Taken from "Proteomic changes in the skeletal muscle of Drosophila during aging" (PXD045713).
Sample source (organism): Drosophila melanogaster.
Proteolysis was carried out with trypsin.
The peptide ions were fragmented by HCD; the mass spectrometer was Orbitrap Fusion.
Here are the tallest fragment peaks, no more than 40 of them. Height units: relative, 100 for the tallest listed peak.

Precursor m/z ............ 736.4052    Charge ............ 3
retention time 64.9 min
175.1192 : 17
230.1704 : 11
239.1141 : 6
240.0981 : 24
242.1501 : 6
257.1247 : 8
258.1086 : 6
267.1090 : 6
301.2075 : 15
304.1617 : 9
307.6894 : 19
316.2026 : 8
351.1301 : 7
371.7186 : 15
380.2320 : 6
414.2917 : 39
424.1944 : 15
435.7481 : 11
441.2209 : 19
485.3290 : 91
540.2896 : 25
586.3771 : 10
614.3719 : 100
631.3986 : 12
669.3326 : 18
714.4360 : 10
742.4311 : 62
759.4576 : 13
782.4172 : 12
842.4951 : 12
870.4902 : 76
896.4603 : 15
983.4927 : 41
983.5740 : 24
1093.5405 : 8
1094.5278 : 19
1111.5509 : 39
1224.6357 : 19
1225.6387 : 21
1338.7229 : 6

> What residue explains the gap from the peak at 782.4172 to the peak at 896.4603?
Gap of 114.0431 observed, consistent with residue mass 114.0429 for asparagine (N).

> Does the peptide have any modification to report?
Reportable modification: yes; a TMT 6/10/11-plex tag on the N-terminus.

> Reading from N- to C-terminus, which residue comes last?
The residue is arginine (R).

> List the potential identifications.
(tmt)-ALAEQQLIQSNLEVHER (99%)

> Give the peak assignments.
614.3719 (b4), 485.3290 (b3), 870.4902 (b6), 742.4311 (b5), 983.4927 (y8), 414.2917 (b2), 1111.5509 (y9), 540.2896 (y4), 240.0981 (internal-EQ-H2O), 983.5740 (b7), 1225.6387 (y10 M+1), 1224.6357 (y10), 441.2209 (y3), 1094.5278 (y9-NH3), 669.3326 (y5), 175.1192 (y1), 896.4603 (y7), 424.1944 (y3-NH3), 301.2075 (b1), 842.4951 (a6), 782.4172 (y6), 230.1704 (tag ion), 714.4360 (a5), 586.3771 (a4), 304.1617 (y2), 257.1247 (internal-QQ), 1093.5405 (y9-H2O), 242.1501 (internal-QL), 258.1086 (internal-EQ), 267.1090 (internal-HE), 239.1141 (internal-HE-CO)

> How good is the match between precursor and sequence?
The error is +1.3 ppm, given a calculated m/z of 736.4042.